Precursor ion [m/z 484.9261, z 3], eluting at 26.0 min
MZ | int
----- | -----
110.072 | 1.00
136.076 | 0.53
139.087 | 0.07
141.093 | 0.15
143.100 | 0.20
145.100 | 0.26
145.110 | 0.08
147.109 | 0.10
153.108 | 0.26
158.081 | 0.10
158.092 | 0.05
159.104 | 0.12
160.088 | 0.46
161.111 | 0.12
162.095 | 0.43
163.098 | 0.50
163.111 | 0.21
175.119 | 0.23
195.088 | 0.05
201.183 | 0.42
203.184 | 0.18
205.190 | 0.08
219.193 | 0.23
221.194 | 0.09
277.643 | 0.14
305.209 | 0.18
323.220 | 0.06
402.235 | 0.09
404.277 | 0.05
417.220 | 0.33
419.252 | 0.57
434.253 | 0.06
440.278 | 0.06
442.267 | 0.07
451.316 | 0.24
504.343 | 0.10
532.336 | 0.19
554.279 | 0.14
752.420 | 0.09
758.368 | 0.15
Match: (+304.21)-NLYGFHGGQR [confident, 99%]
Modified residues: an iTRAQ 8-plex tag on the N-terminus; Error: -0.8 ppm; Share of listed intensity explained: 43%; Backbone bonds with an ion: 7 of 9; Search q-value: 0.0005; Source protein: Tenascin-X (TNXB, P22105); Organism: Homo sapiens; Cleavage: one end was not made by the enzyme; Order not shown by the fragments: G7-Q9
Fragment annotation: y1 (175.119); y4 (417.220); y5 (554.279); y5 2+ (277.643); y7 (758.368); b1 (419.252); b2 (532.336); b4 (752.420); y1-NH3 (158.092); a2 (504.343); int(HG) (195.088); immonium H (110.072); immonium Y (136.076)

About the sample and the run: The origin of the sample is Homo sapiens. The sample: material: uterosacral ligament connective tissue. The digestion used trypsin. Instrument | Q Exactive.